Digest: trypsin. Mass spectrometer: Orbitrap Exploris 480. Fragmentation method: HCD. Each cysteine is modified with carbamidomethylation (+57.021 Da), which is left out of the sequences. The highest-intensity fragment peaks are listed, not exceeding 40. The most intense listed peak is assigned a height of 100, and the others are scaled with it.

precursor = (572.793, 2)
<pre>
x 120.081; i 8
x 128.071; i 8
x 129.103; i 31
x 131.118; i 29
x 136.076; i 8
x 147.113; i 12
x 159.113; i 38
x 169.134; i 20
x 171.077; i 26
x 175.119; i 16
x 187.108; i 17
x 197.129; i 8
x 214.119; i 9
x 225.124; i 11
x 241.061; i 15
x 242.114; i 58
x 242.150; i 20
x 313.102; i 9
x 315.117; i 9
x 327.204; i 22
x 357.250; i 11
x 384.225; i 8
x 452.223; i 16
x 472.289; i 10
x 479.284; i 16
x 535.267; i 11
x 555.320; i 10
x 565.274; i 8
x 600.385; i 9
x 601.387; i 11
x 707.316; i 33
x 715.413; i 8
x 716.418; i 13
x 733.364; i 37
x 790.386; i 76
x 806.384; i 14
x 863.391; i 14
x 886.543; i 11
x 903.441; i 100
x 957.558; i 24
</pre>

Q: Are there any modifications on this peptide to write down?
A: No modification to report.

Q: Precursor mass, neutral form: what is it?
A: The expression (m/z − 1.00728) × 2 evaluates to 1143.571 Da.

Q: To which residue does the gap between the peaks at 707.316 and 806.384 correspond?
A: gap=99.068; residue=valine (V); residue mass=99.068

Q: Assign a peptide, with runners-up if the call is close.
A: LQPVGDQTMR (0.99)

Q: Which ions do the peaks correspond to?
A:
903.441 → y(8)
707.316 → y(6)
242.150 → b(2)
452.223 → y(8) 2+
175.119 → y(1)
806.384 → y(7)
535.267 → y(4)
225.124 → b(2)-NH3

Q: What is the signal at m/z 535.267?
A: m/z 535.267 is labelled y(4), which refers to the last 4 residues (QTMR), charge 1+.